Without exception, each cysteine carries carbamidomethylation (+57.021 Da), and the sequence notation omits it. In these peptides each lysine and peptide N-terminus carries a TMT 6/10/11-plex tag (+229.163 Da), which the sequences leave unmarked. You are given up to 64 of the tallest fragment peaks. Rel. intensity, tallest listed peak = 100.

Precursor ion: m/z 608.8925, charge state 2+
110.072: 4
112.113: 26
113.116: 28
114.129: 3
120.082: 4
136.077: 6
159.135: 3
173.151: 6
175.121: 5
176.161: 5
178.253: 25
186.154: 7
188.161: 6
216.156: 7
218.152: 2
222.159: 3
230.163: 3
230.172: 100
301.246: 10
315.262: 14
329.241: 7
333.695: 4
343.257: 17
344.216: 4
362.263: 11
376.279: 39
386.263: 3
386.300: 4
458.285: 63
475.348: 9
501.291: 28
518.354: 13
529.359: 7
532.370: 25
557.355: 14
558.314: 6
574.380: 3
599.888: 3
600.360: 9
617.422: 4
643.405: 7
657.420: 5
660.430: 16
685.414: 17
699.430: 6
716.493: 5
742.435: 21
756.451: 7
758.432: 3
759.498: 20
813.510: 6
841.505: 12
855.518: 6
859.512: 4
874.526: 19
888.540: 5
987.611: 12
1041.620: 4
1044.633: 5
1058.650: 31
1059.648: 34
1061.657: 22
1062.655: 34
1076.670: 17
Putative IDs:
1) LDVQGVK 99%
Modified residues: only the fixed ones | Formula: C49[13C]8H99N11[15N]2O15 | Calculated monoisotopic mass: 1215.7593 Da | Bond coverage: 6 of 6 | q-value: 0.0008 | Source protein: Radical SAM core domain-containing protein (Dhaf_1335, B8G273) | Taxon: Desulfitobacterium hafniense | Precursor neutral mass: 1215.770 Da
Marked peaks: [(230.172, "whole tag"), (458.285, "b2"), (376.279, "y1"), (532.370, "y3"), (742.435, "b5"), (759.498, "y5"), (874.526, "y6"), (343.257, "b1"), (685.414, "b4"), (660.430, "y4"), (557.355, "b3"), (315.262, "a1"), (841.505, "b6"), (475.348, "y2"), (529.359, "a3"), (643.405, "y4-NH3"), (813.510, "a6"), (657.420, "a4"), (599.888, "precursor-H2O^2+")]

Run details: organism=Desulfitobacterium hafniense DCB-2. The protease used was trypsin. Setup: Orbitrap Fusion Lumos, HCD.